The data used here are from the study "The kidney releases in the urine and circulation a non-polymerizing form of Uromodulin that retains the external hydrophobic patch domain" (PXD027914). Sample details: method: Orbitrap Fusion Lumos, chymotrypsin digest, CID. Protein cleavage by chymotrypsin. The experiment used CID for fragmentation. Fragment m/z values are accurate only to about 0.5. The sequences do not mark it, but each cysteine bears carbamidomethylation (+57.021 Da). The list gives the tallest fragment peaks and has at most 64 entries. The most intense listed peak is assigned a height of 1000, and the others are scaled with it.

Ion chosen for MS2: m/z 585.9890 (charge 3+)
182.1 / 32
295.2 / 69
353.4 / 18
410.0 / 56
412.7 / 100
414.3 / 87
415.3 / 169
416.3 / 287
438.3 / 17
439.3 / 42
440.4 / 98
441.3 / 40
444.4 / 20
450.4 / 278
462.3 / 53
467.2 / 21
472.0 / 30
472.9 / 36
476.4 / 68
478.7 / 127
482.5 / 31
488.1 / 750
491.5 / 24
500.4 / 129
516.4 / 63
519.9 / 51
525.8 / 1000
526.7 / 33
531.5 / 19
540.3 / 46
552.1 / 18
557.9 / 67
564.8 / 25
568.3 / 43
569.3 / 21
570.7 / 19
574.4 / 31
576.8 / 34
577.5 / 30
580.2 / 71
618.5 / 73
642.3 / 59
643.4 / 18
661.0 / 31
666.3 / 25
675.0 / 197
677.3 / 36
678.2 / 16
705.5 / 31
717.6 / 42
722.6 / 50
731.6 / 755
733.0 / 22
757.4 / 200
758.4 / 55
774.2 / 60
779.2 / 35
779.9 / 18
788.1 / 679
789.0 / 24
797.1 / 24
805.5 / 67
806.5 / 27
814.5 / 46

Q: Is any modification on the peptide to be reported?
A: No reportable modification.

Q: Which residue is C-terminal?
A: Tyrosine, Y.

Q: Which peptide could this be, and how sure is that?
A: RLSGVEDGHQRIILY 99%

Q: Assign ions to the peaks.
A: y1 182.1, y2 295.2, b11³⁺ 412.7, b4 414.3, y10³⁺ 415.3, b12³⁺ 450.4, y7²⁺ 472.0, b13³⁺ 488.1, y8²⁺ 500.4, b14³⁺ 525.8, b10²⁺ 540.3, y9²⁺ 557.9, b11²⁺ 618.5, b6 642.3, b6 13C 643.4, b12²⁺ 675.0, b13²⁺ 731.6, b7 757.4, b7 13C 758.4, b14²⁺ 788.1, y6 805.5, y6 13C 806.5, b8 814.5

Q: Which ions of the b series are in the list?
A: b4, b6, b7, b8, b10, b11, b12, b13 and b14.

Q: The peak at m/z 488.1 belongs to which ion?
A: m/z 488.1 is identified as b13³⁺, representing the first 13 residues (RLSGVEDGHQRII), charge 3+.

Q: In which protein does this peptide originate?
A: Collagen alpha-1(XV) chain (COL15A1, P39059), residues 123 to 137.